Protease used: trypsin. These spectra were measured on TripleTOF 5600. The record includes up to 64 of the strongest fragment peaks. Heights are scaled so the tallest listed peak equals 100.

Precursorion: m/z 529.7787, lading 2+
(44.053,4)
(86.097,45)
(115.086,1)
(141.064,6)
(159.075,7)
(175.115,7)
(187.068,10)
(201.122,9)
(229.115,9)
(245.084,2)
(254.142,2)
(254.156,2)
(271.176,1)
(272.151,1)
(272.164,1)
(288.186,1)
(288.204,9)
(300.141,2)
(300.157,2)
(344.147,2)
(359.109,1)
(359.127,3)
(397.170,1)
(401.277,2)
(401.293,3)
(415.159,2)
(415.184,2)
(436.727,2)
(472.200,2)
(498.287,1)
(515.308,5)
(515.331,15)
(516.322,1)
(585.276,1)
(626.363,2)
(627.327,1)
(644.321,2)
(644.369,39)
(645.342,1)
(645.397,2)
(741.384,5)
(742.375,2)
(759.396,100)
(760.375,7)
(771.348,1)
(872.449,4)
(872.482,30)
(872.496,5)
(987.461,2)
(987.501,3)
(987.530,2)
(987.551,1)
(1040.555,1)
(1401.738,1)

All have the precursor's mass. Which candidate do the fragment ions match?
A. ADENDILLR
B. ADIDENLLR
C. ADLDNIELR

Answer: B, ADIDENLLR. Matched b and y fragment ions: 7 for A, 12 for B and 10 for C.

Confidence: 99%
Matched peaks: 759.396: y6; 86.097: immonium L/I; 644.369: y5; 872.482: y7; 515.331: y4; 187.068: b2; 201.122: int(DI-CO); 229.115: int(DI); 288.204: y2; 175.115: y1; 159.075: a2; 741.384: y6-H2O; 401.293: y3; 987.501: y8; 472.200: int(IDEN); 300.157: b3; 742.375: y6-NH3; 415.184: b4; 344.147: int(DID); 626.363: y5-H2O; 272.164: a3; 271.176: y2-NH3; 627.327: y5-NH3; 771.348: b7; 498.287: y4-NH3; 397.170: b4-H2O